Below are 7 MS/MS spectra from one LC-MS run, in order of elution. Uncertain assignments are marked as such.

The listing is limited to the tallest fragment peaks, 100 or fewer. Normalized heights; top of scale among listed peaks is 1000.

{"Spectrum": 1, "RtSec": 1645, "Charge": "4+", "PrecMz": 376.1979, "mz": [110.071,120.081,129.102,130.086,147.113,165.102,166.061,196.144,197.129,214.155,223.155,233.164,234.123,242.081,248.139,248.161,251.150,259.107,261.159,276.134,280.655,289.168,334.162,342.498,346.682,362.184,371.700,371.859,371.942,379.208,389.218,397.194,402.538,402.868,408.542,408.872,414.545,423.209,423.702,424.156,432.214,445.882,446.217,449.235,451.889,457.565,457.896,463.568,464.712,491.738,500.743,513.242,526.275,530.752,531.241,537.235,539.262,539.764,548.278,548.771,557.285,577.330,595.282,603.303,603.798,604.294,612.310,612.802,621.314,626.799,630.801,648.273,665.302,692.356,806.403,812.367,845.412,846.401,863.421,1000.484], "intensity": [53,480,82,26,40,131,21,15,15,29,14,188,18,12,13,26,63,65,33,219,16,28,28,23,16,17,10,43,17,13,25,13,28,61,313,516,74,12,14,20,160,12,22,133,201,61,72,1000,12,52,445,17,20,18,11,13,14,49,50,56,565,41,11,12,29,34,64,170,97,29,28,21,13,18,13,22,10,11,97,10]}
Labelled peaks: 147.113 = y1+ +K, 248.161 = y2+ +T, 449.235 = y4+ +SN, 577.330 = y5+ +K, 289.168 = y5++, 692.356 = y6+ +D, 346.682 = y6++, 806.403 = y7+ +N, 863.421 = y8+ +G, 432.214 = y8++, 1000.484 = y9+ +H, 500.743 = y9++, 334.162 = y9+++, 557.285 = y10++ +I, 371.859 = y10+++, 621.314 = y11++ +Q, 414.545 = y11+++, 463.568 = y12+++ +F, 261.159 = b2+ +LF, 389.218 = b3+ +Q, 129.102 = y1-H2O+, 130.086 = y1-NH3+, 280.655 = y5-NH3++, 845.412 = y8-H2O+, 846.401 = y8-NH3+, 423.209 = y8-H2O++, 423.702 = y8-NH3++, 491.738 = y9-H2O++, 548.278 = y10-H2O++, 548.771 = y10-NH3++, 612.310 = y11-H2O++, 612.802 = y11-NH3++, 233.164 = a2+, 371.700 = precursor-H2O++++, 371.942 = precursor-NH3++++, 223.155 = IH-CO internal, 248.139 = FQ-CO internal, 251.150 = IH internal, 276.134 = FQ internal, 379.208 = QIH internal, 424.156 = HGND internal, 526.275 = FQIH internal, 110.071 = imm(H), 120.081 = imm(F)
Possible identities:
- LFQIHGNDKSNTK (99%)
Mods: none

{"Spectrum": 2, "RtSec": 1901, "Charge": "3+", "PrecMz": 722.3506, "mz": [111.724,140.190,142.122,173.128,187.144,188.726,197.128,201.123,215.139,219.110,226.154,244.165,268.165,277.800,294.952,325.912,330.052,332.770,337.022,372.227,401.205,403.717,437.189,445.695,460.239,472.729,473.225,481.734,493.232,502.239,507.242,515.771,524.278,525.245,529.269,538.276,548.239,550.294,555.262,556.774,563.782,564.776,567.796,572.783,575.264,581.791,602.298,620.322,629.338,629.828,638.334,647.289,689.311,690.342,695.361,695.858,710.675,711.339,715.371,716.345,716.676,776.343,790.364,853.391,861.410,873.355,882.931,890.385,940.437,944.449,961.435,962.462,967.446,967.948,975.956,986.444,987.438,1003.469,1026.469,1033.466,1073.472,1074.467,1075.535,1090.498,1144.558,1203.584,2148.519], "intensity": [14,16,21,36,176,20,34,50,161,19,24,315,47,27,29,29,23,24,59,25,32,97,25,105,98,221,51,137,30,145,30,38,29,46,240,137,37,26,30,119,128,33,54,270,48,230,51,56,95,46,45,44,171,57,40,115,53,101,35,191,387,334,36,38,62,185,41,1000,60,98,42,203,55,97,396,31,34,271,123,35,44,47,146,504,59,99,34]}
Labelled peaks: 244.165 = y2+ +PK, 460.239 = y4+ +SE, 575.264 = y5+ +D, 689.311 = y6+ +N, 776.343 = y7+ +S, 890.385 = y8+ +N, 445.695 = y8++, 1003.469 = y9+ +L, 502.239 = y9++, 1090.498 = y10+ +S, 1203.584 = y11+ +L, 602.298 = y11++, 882.931 = y16++, 940.437 = y17++ +D, 975.956 = y18++ +A, 215.139 = b2+ +IT, 401.205 = b4+ +AD, 548.239 = b5+ +M[Oxidation], 861.410 = b8+ +KNA, 962.462 = b9+ +T, 481.734 = b9++, 1075.535 = b10+ +L, 538.276 = b10++, 581.791 = b11++ +S, 638.334 = b12++ +L, 695.361 = b13++ +N, 961.435 = b18++, 226.154 = y2-H2O+, 873.355 = y8-NH3+, 986.444 = y9-NH3+, 493.232 = y9-H2O++, 1073.472 = y10-NH3+, 967.446 = y18-NH3++, 197.128 = b2-H2O+, 268.165 = b3-H2O+, 944.449 = b9-H2O+, 472.729 = b9-H2O++, 473.225 = b9-NH3++, 529.269 = b10-H2O++, 1144.558 = b11-H2O+, 572.783 = b11-H2O++, 187.144 = a2+, 716.345 = precursor-H2O+++, 716.676 = precursor-NH3+++, 173.128 = LS-CO internal, 201.123 = LS internal, 967.948 = y18-NH3++ isotope, 1074.467 = y10-NH3+ isotope
Possible identities:
- ITADM[Oxidation]KNATLSLNSNDSEPK (99%)
Mods: oxidation on M5

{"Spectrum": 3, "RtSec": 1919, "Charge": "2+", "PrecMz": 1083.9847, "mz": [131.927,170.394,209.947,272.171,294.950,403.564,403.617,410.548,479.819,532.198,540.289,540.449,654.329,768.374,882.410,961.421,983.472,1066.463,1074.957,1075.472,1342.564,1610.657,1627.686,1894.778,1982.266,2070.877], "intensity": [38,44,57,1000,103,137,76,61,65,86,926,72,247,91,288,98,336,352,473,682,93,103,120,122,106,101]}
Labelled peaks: 272.171 = y2+ +PR, 540.289 = y5+ +PGN, 654.329 = y6+ +N, 768.374 = y7+ +N, 882.410 = y8+ +N, 983.472 = y9+ +T, 1894.778 = b17+, 961.421 = y17-NH3++, 1074.957 = precursor-NH3++
Possible identities:
- LNSQDSYNNFTNNNPGNPR via the M+1 peak (90%)
Mods: none

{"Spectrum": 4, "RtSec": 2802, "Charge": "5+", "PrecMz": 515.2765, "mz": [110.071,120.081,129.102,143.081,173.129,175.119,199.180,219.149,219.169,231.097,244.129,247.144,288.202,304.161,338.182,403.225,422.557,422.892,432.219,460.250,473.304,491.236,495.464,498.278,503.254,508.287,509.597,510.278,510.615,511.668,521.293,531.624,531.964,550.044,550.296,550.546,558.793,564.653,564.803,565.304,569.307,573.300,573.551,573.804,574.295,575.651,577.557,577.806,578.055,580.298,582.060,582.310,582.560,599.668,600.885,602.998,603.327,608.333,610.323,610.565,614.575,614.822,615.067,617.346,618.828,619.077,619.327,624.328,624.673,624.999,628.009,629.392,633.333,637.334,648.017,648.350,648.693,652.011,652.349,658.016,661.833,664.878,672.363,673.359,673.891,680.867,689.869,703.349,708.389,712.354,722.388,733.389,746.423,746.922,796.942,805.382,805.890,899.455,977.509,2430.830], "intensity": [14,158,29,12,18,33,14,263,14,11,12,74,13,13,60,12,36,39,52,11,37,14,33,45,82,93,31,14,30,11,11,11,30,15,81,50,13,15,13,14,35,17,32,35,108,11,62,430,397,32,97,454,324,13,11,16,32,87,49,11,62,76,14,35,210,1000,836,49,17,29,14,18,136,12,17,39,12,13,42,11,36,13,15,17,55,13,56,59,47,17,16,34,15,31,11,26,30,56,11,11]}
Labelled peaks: 175.119 = y1+ +R, 304.161 = y2+ +E, 432.219 = y3+ +Q, 503.254 = y4+ +A, 574.295 = y5+ +A, 673.359 = y6+ +V, 899.455 = y8+ +PE, 564.803 = y10++ +TK, 633.333 = y11++ +H, 422.557 = y11+++, 689.869 = y12++ +L, 460.250 = y12+++, 746.423 = y13++ +L, 796.942 = y14++ +T, 531.624 = y14+++, 564.653 = y15+++ +V, 602.998 = y16+++ +D, 977.509 = y17++ +F, 652.011 = y17+++, 247.144 = b2+ +VF, 722.388 = b12++, 624.328 = y11-H2O++, 680.867 = y12-H2O++, 219.149 = a2+, 511.668 = precursor-NH3^5, 110.071 = imm(H), 120.081 = imm(F), 422.892 = y11+++ isotope, 531.964 = y14+++ isotope, 565.304 = y10++ isotope, 603.327 = y16+++ isotope, 652.349 = y17+++ isotope, 746.922 = y13++ isotope
Possible identities:
- VFQDKFDVTLLHTKPEVAAQER via the M+1 peak (90%)
Mods: none

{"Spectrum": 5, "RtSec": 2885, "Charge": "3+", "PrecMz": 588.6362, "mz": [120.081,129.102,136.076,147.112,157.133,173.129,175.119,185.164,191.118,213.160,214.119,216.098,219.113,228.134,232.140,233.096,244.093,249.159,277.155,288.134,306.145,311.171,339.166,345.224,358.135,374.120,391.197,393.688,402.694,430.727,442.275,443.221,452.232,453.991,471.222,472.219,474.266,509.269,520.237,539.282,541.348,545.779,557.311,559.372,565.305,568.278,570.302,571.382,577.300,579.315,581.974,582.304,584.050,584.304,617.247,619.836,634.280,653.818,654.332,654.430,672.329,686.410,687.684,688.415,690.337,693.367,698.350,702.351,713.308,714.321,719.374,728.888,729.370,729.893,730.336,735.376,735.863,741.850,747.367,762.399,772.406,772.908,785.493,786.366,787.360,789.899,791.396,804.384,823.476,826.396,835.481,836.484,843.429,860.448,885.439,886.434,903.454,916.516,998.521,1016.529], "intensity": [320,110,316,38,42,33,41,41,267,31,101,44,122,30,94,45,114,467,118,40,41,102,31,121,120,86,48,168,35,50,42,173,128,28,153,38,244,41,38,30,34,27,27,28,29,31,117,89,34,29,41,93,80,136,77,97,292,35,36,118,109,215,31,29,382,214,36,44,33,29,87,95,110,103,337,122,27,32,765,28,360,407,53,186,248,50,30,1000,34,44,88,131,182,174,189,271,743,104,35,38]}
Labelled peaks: 175.119 = y1+ +R, 232.140 = y2+ +G, 345.224 = y3+ +L, 474.266 = y4+ +E, 690.337 = y6+ +TD, 804.384 = y7+ +N, 402.694 = y7++, 903.454 = y8+ +V, 452.232 = y8++, 1016.529 = y9+ +I, 565.305 = y10++ +L, 277.155 = b2+ +YI, 391.197 = b3+ +N, 520.237 = b4+ +E, 634.280 = b5+ +N, 747.367 = b6+ +L, 860.448 = b7+ +I, 672.329 = y6-H2O+, 786.366 = y7-H2O+, 787.360 = y7-NH3+, 393.688 = y7-H2O++, 885.439 = y8-H2O+, 886.434 = y8-NH3+, 443.221 = y8-H2O++, 998.521 = y9-H2O+, 617.247 = b5-NH3+, 730.336 = b6-NH3+, 843.429 = b7-NH3+, 249.159 = a2+, 719.374 = a6+, 582.304 = precursor-H2O+++, 185.164 = IV-CO internal, 213.160 = IV internal, 214.119 = VN internal, 216.098 = NT internal, 228.134 = IN internal, 244.093 = NE internal, 358.135 = NEN internal, 471.222 = INEN internal, 136.076 = imm(Y)
Possible identities:
- YINENLIVNTDELGR via the M+1 peak (90%)
Mods: none

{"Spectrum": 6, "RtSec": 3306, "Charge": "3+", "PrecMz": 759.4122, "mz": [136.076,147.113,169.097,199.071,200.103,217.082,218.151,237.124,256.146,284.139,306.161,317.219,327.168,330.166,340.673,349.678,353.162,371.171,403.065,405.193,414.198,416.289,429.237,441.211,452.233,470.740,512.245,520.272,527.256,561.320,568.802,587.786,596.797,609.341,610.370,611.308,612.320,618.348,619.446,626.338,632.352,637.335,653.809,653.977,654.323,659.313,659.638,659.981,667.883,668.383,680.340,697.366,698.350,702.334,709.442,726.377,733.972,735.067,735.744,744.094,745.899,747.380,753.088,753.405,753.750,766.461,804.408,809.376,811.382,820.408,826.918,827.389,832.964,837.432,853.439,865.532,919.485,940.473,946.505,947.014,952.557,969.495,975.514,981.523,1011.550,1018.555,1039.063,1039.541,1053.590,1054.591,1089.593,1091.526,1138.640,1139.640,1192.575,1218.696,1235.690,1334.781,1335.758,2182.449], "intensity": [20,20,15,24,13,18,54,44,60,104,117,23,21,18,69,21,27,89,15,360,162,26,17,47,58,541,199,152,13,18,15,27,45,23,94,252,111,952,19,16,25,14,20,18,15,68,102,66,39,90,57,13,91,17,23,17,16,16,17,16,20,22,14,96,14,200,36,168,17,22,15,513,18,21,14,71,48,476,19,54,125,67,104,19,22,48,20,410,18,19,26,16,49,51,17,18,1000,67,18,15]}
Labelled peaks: 147.113 = y1+ +K, 218.151 = y2+ +A, 317.219 = y3+ +V, 416.289 = y4+ +V, 610.370 = y6+ +GH, 709.442 = y7+ +V, 766.461 = y8+ +G, 865.532 = y9+ +V, 952.557 = y10+ +S, 1138.640 = y11+ +W, 1235.690 = y12+ +P, 618.348 = y12++, 1334.781 = y13+ +V, 667.883 = y13++, 1053.590 = y22++, 609.341 = y12-H2O++, 200.103 = a3+, 753.405 = precursor-H2O+++, 330.166 = SEL internal, 353.162 = PWS-H2O internal, 371.171 = PWS internal, 429.237 = VSEL internal, 1139.640 = y11+ isotope
Possible identities:
- [Acetyl]-AGGTGGAVSELVPWSVGVGHVVAK (90%)
Mods: acetylation on the N-terminus

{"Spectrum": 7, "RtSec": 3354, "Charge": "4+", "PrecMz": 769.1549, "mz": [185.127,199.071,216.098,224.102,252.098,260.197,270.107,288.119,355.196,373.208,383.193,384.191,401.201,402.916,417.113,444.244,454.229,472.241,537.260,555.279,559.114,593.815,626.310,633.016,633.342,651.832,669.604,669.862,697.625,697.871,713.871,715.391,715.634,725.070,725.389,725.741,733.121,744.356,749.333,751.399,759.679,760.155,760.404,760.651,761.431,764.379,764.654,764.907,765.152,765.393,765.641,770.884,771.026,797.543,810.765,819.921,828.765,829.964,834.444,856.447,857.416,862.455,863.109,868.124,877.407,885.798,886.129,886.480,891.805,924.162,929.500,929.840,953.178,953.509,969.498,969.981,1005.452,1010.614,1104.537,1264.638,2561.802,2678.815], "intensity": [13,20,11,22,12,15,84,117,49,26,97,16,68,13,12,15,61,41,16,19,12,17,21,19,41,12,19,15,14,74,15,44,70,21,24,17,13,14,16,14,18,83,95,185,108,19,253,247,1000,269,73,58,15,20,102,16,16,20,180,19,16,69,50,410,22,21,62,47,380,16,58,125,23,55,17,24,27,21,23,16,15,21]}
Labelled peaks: 260.197 = y2+ +IK, 797.543 = y7+, 761.431 = y14++, 829.964 = y15++ +H, 633.016 = y17+++ +HT, 725.070 = y19+++ +YL, 288.119 = b3+ +ESA, 401.201 = b4+ +L, 472.241 = b5+ +A, 199.071 = b2-H2O+, 270.107 = b3-H2O+, 383.193 = b4-H2O+, 454.229 = b5-H2O+, 555.279 = b6-H2O+, 626.310 = b7-H2O+, 373.208 = a4+, 444.244 = a5+, 764.654 = precursor-NH3++++, 764.907 = precursor-NH3++++ isotope
Possible identities:
- ESALATAQQYLHTHPSGRDPDTPILIIK via the M+1 peak (50%)
- ESALATAQQ[Deamidated]YLHTHPSGRDPDTPILIIK (20%)
- ESALATAQ[Deamidated]QYLHTHPSGRDPDTPILIIK (20%)

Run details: Source species: Homo sapiens. The proteins had been digested by trypsin. The peptide ions were fragmented by HCD.